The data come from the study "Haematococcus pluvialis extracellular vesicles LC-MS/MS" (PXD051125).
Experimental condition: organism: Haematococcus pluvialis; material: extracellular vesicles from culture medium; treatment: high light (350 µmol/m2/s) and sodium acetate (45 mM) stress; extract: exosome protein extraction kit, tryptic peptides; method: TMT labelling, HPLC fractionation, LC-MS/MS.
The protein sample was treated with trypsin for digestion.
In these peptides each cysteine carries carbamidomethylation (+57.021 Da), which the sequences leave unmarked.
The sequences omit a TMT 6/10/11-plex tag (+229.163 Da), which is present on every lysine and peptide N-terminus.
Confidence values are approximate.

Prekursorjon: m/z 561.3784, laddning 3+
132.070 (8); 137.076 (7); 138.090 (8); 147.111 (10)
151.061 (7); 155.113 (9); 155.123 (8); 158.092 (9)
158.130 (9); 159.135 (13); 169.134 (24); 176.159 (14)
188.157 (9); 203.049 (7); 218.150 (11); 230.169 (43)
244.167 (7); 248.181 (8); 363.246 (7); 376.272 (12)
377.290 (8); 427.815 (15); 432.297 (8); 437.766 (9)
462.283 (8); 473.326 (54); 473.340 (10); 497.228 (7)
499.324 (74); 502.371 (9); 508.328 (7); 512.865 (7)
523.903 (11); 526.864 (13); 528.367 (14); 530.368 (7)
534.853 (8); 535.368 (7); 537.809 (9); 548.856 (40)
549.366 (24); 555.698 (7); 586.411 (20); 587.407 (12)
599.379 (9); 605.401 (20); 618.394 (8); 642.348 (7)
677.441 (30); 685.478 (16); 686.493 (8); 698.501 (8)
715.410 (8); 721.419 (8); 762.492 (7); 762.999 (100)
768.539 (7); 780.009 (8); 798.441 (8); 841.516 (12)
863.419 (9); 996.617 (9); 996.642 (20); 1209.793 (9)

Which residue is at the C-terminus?
Lysine, symbol K.

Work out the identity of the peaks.
ion	m/z
whole tag	230.17
y1	376.27
y2	473.33
b5++	499.32
b6++	548.86
prec-NH3+++	555.70
y3	586.41
b7++	605.40
y8++	677.44
y4	685.48
b2	686.49
y7	996.62
b7	1209.79

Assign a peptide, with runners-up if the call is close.
1. VKPVDVLPK 0.99

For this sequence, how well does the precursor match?
The mass error is +1.4 ppm, as the calculated m/z is 561.3776.